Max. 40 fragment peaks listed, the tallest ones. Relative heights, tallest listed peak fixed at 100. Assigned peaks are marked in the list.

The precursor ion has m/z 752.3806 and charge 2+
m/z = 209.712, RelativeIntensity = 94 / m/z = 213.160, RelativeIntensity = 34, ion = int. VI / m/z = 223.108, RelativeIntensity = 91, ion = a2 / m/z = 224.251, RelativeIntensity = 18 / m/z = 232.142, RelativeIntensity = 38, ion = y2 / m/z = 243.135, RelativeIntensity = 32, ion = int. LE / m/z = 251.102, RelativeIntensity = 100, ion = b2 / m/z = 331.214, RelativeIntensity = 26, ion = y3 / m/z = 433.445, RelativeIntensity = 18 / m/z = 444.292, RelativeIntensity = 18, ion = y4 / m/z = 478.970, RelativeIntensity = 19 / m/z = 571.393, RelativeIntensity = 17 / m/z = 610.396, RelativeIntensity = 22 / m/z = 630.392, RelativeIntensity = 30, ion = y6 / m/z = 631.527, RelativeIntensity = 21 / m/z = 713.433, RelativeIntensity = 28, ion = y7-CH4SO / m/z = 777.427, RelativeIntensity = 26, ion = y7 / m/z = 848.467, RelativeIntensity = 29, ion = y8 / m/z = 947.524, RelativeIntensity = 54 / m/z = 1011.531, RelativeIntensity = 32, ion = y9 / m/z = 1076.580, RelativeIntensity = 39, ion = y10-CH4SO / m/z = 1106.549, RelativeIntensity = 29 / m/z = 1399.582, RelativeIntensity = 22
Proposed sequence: SYLEYAM[+15.9949]SVIVGR (high, 99%)
Modified residues: oxidation on M7
Molecular formula: C67H106N16O21S
Theoretical neutral mass: 1502.7439 Da
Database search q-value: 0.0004
Measured neutral mass: 1502.747 Da
Order not shown by the fragments: S1-Y2, L3-E4, S8-V9, G12-R13

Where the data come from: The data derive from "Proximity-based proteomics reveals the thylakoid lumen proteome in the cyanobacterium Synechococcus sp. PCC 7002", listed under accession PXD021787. Species listed for the study: Synechococcus sp. and Picosynechococcus sp. PCC 7002. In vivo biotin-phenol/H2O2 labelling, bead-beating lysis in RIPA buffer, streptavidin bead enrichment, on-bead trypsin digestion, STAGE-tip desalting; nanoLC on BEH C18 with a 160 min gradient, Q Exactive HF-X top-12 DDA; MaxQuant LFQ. Experimental condition: strain: PCC 7002; material: cells; medium: A+ medium, 37 °C, continuous light; treatment: biotin-phenol 2.5 mM 30 min then H2O2 10 mM 1 min (APEX2 labelling); extract: streptavidin enrichment of biotinylated proteins, on-bead trypsin digest. Enzyme used for proteolysis: trypsin. The instrument in this experiment was Q Exactive HF-X. Where isotope peaks gave a fragment's charge, it was converted to its singly charged m/z.